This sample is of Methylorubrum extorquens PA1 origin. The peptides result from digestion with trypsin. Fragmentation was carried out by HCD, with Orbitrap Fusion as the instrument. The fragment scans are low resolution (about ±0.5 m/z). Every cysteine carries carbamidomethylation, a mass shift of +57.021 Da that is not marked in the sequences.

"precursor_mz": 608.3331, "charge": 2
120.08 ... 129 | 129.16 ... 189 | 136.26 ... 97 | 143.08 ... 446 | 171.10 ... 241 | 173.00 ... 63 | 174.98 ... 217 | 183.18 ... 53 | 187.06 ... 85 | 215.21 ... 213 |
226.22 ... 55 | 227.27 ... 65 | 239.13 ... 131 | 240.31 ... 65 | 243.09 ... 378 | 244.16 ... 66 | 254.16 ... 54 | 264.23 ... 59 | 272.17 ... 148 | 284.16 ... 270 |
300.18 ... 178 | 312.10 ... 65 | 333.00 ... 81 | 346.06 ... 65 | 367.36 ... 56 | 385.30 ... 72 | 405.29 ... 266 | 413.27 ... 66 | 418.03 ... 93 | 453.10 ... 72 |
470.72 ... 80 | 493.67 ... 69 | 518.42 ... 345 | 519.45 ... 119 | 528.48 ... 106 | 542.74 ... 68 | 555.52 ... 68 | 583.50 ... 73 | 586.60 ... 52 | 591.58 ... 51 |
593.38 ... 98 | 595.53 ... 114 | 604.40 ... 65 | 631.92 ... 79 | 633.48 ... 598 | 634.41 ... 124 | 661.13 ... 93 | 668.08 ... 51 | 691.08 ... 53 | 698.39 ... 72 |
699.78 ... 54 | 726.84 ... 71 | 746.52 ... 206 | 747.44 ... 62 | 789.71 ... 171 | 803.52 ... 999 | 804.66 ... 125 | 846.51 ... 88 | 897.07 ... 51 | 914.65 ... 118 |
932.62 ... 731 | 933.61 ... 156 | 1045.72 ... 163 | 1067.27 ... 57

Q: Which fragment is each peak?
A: 143.08 [a(2)]; 171.10 [b(2)]; 174.98 [y(1)]; 284.16 [b(3)]; 385.30 [a(4)]; 405.29 [y(3)]; 413.27 [b(4)]; 518.42 [y(4)]; 519.45 [y(4) iso1]; 555.52 [a(6)]; 583.50 [b(6)]; 633.48 [y(5)]; 634.41 [y(5) iso1]; 698.39 [b(7)]; 746.52 [y(6)]; 747.44 [y(6) iso1]; 803.52 [y(7)]; 804.66 [y(7) iso1]; 914.65 [y(8)-18]; 932.62 [y(8)]; 933.61 [y(8) iso1]; 1045.72 [y(9)]

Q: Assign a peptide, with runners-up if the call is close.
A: GLIEGIDLTER
P(correct): 0.99
Alternatives: nothing close

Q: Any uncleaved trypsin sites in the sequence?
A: Zero.

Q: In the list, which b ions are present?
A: b2, b3, b4, b6 and b7.

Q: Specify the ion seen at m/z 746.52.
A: The peak at m/z 746.52 is assigned to y(6), which represents the last 6 residues (IDLTER), charge 1+.

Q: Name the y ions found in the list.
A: y1, y3, y4, y5, y6, y7, y8 and y9.